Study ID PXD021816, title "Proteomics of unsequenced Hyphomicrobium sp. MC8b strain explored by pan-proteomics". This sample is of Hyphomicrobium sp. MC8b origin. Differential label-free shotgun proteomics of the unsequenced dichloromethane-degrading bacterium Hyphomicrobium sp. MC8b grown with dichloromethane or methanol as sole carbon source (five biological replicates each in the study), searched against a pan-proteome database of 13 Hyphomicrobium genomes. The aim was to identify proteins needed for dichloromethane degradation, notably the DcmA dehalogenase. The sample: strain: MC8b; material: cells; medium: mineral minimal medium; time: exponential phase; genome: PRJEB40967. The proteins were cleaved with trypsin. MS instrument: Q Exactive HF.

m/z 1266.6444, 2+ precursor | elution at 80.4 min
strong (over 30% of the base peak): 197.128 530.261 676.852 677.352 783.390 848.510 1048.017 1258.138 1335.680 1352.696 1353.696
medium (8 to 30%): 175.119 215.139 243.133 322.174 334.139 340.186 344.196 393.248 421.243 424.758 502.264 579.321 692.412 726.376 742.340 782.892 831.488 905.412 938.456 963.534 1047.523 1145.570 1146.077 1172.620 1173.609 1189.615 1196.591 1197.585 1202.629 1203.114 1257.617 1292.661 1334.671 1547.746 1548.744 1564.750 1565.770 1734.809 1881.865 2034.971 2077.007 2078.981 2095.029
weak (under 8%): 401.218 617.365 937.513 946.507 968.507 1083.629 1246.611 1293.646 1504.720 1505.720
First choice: ELPVPVFGEPDYPEDLRLQYR
Confidence: 99%
Chemical formula: C117H174N28O35; Precursor mass error: +1.8 ppm; Matched intensity: 71%; Cleavages seen: 10 of 20; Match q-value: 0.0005; Precursor neutral mass: 2531.274 Da; Stretches of unproven order: E1-L2, P5-E9, P10-D11, P13-E14, L16-R17, L18-Y20
Fragment matches: 175.12 [y1]; 197.13 [int(PV)]; 215.14 [a2]; 243.13 [b2]; 322.17 [b3-H2O]; 334.14 [int(FGE)]; 340.19 [b3]; 344.20 [int(PVF)]; 393.25 [int(PVPV)]; 401.22 [int(PVFG)]; 421.24 [b4-H2O]; 530.26 [int(PVFGE)]; 579.32 [y4]; 617.37 [b6-H2O]; 676.85 [y10^2]; 782.89 [y12^2]; 783.39 [y12^2+i]; 831.49 [y6-NH3]; 848.51 [y6]; 946.51 [y7-NH3]; 963.53 [y7]; 968.51 [b9]; 1047.52 [y17^2]; 1048.02 [y17^2+i]; 1145.57 [y19^2]; 1172.62 [y9-NH3]; 1189.62 [y9]; 1257.62 [p-H2O^2]; 1258.14 [p-NH3^2]; 1334.67 [y10-H2O]; 1335.68 [y10-NH3]; 1352.70 [y10]; 1353.70 [y10+i]; 1547.75 [y12-NH3]; 1548.74 [y12-NH3+i]; 1564.75 [y12]; 2077.01 [y17-NH3]